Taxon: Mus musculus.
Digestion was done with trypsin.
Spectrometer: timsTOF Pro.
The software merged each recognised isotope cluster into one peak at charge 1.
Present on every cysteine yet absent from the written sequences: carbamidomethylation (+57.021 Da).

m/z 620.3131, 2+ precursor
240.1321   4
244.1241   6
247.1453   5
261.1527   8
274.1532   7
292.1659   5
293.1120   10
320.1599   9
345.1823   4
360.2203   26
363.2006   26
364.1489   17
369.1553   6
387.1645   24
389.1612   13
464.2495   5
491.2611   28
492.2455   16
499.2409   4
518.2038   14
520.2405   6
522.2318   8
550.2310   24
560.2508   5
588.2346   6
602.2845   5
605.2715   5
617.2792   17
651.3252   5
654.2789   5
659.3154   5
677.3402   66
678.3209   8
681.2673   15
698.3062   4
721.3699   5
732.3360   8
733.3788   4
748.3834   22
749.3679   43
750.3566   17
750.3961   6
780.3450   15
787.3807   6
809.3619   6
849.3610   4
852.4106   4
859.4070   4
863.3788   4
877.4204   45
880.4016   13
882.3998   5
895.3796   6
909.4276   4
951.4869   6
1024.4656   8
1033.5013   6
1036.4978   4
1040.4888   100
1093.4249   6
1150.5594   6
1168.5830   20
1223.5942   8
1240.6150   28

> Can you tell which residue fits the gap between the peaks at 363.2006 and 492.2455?
Difference 129.0449, in line with glutamate (E) (residue mass 129.0426).

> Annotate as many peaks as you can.
261.1527,y2
292.1659,int KY
293.1120,int YE
360.2203,y3
363.2006,b3
364.1489,int YEA
369.1553,int EAW-H2O
387.1645,int EAW
389.1612,int AWM
464.2495,a4
491.2611,y4
492.2455,b4
518.2038,int EAWM
550.2310,int YEAW
677.3402,y5
721.3699,a6
732.3360,b6-NH3
748.3834,y6
749.3679,b6
852.4106,a7
859.4070,y7-H2O
863.3788,b7-NH3
877.4204,y7
880.4016,b7
1040.4888,y8
1150.5594,y9-H2O
1168.5830,y9

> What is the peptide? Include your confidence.
AKYEAWMVNK
ID confidence: 99%

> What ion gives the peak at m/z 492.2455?
What appears at m/z 492.2455 is b4, namely the first 4 residues (AKYE), charge 1+.

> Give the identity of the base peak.
The m/z 1040.4888 peak is y8, meaning the last 8 residues (YEAWMVNK), charge 1+.